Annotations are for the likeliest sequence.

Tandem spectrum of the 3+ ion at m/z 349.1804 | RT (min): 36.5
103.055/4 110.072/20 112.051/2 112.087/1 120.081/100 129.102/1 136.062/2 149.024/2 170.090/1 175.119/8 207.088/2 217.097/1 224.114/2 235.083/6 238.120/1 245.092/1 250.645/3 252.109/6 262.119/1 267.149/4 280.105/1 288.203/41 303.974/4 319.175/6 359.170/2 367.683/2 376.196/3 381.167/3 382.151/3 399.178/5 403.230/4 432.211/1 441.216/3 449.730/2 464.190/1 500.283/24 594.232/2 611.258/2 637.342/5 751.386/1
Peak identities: F immonium (120.081), y2 (288.203), y4 (500.283), H immonium (110.072), y1 (175.119), int. NH (252.109), y5++ (319.175), y5 (637.342), int. FNH (399.178), y3 (403.230), a2 (267.149), y4++ (250.645), y6++ (376.196), y7-NH3++ (441.216), int. NH-CO (224.114), y7++ (449.730), y6-NH3++ (367.683), int. FN (262.119), y6 (751.386), R-NH3 immonium (112.087), int. NHPD (464.190)
Ranking:
1) FFNHPDLR - high, 99%
PTMs: none
Formula: C49H68N14O12
Precursor mass error: +5.0 ppm
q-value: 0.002
Protein: NADH dehydrogenase [ubiquinone] iron-sulfur protein 3, mitochondrial (Ndufs3, Q9DCT2)
Position in protein: 177-184
Residues the ladder does not order: none

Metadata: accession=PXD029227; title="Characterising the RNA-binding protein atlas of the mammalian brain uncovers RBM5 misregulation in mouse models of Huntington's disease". Biological source: Mus musculus. Recorded for this sample: material: brain hemisphere dissociated cells; genotype: wild type (R6/2 littermate); treatment: not cross-linked; extract: oligo(dT) pull-down of RNA-bound peptides; method: Q Exactive HF, C18 nanoLC, DDA. Digestion protease: trypsin. Ions fragmented via HCD.